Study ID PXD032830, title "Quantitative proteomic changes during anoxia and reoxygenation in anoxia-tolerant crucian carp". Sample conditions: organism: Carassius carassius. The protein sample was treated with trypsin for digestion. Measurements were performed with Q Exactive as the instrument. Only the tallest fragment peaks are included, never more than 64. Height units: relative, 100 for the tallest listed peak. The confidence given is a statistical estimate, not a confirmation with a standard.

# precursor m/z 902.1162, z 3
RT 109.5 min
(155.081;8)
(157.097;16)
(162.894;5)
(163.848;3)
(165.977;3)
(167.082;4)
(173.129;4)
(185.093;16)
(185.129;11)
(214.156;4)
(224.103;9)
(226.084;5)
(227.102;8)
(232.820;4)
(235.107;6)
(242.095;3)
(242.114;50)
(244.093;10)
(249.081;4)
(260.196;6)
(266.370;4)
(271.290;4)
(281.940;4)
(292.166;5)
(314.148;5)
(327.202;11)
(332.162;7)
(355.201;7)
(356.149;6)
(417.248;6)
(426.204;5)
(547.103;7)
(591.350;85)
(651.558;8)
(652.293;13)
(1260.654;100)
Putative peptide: SPGIFSLENEEQLPEEAKDPSFIK (highly likely)
Modifications: none; Chemical formula: C121H186N28O42; Calculated monoisotopic mass: 2703.3279 Da; Intensity explained: 79%; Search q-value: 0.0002; Order not shown by the fragments: S1-P2, F5-L13, P14-D19, P20-F22, I23-K24
Matched peaks:
1260.654 → y11
591.350 → y5
242.114 → b3
157.097 → a2
185.093 → b2
327.202 → a4
244.093 → int EN
224.103 → b3-H2O
155.081 → int PG
227.102 → int PE
332.162 → int PSF
355.201 → b4
235.107 → int FS
356.149 → int PEE
260.196 → y2
314.148 → int PSF-H2O
226.084 → int EN-H2O
167.082 → b2-H2O